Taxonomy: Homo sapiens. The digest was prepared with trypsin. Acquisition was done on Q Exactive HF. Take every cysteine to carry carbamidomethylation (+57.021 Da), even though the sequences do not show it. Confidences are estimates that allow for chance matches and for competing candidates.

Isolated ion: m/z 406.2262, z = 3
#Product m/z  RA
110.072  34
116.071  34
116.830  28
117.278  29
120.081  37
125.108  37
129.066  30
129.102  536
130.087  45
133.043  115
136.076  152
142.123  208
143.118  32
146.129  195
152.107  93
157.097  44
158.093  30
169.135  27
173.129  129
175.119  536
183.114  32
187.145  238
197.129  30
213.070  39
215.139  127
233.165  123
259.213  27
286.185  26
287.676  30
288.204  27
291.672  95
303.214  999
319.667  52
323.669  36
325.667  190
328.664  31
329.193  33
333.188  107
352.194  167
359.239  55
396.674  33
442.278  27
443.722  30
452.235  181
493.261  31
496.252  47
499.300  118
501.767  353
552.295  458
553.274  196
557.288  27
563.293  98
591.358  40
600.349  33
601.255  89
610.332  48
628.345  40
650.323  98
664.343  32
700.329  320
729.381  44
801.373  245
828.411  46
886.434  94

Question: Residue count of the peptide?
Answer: Residue count: 10.

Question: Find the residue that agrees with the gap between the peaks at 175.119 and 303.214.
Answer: They sit 128.095 apart, and that matches lysine (K) (residue mass 128.095).

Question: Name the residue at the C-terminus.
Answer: Arginine, written R.

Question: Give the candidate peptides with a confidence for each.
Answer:
1. LTVAEERDKR | near certain

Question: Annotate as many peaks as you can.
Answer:
158.093,y1-NH3
175.119,y1
187.145,a2
197.129,b2-H2O
215.139,b2
286.185,y2-NH3
287.676,y4^2
303.214,y2
352.194,y5^2
443.722,y7-NH3^2
452.235,y7^2
493.261,y8-NH3^2
501.767,y8^2
552.295,y9^2
886.434,y7-NH3

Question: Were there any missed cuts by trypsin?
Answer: Total missed: 2 (after R7 and K9).